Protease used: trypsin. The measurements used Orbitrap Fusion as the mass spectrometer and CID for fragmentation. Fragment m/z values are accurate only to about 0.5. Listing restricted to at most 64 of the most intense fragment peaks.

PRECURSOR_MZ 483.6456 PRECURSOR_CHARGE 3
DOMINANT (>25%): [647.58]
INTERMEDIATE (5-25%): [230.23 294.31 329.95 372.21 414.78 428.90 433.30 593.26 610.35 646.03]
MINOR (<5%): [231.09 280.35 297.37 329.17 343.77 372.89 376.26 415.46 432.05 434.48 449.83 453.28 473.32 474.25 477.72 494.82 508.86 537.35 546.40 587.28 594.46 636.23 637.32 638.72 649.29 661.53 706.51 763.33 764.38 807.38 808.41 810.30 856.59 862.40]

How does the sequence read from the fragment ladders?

The precursor at m/z 483.6456, charge 3+, has a neutral mass of 1447.915 Da.

y ladder, starting at 19.018 for water plus a proton, read from the C-terminus:
y1 376.26: +357.24 = K(+229.16)
y2 433.30: +57.04 = G
y3 593.26: +159.96 = C(+57.02)
y5 763.33: +170.07 = tentatively A + V, or G + L/I, order unknown
y6 862.40: +99.07 = V
Remaining mass between the last y ion and MH+: 586.52 = K(+229.16) with the terminal +229.16

Result: (tmt)-K(tmt)V<gap 170.07>C(cam)GK(tmt), incomplete where a mass is shown.

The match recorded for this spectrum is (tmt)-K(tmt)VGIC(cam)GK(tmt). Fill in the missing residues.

Gap 170.07 -> GI (170.106)
Calculated mass 1447.915 Da; observed 1447.915 Da.

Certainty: high
Ions assigned: 376.26 (y1), 433.30 (y2), 593.26 (y3), 763.33 (y5), 862.40 (y6), 294.31 (b1(2+)), 343.77 (b2(2+)), 372.21 (b3(2+)), 856.59 (b4), 428.90 (b4(2+)), 508.86 (b5(2+)), 434.48 (y2 13C), 764.38 (y5 13C)